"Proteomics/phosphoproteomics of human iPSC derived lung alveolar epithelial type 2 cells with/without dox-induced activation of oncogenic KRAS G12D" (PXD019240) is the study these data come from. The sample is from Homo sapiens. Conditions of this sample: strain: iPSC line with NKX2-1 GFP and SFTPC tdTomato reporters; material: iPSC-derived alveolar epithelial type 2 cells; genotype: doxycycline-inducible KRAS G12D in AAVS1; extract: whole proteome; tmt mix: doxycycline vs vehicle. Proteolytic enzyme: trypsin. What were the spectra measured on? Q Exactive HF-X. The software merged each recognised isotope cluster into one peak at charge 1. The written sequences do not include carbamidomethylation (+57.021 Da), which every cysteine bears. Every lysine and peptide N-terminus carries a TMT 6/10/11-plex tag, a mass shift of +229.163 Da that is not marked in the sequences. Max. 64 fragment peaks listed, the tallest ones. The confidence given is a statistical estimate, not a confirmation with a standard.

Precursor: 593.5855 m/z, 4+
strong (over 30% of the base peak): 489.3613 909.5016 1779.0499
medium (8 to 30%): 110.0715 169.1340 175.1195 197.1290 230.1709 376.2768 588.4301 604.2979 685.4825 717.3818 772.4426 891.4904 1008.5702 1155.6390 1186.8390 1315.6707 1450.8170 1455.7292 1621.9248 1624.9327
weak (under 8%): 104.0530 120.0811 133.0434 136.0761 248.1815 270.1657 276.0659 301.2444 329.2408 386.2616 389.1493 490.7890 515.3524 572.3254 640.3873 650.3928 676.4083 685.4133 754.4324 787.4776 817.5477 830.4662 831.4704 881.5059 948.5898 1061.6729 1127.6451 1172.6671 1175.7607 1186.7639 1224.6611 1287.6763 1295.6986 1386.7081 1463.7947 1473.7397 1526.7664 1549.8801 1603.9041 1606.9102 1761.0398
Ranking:
  VGADLSHVFCASAAAPVIK: near certain
Modified residues: only the fixed ones; Explained intensity: 58%; Backbone bonds with an ion: 15 of 18; Source protein: ATP-dependent (S)-NAD(P)H-hydrate dehydratase (NAXD, Q8IW45); Precursor neutral mass: 2370.313 Da
Annotated peaks:
  110.07 immonium H
  120.08 immonium F
  133.04 immonium C(cam)
  169.13 internal-PV-CO
  197.13 internal-PV
  230.17 cleaved tag
  301.24 a1
  329.24 b1
  376.28 y1
  386.26 b2
  489.36 y2
  572.33 b4
  588.43 y3
  685.41 b5
  685.48 y4
  754.43 b6-H2O
  772.44 b6
  881.51 a7
  891.49 b7-H2O
  909.50 b7
  1008.57 b8
  1127.65 a9
  1155.64 b9
  1287.68 a10
  1315.67 b10
  1386.71 b11
  1455.73 b12-H2O
  1473.74 b12
  1526.77 b13-H2O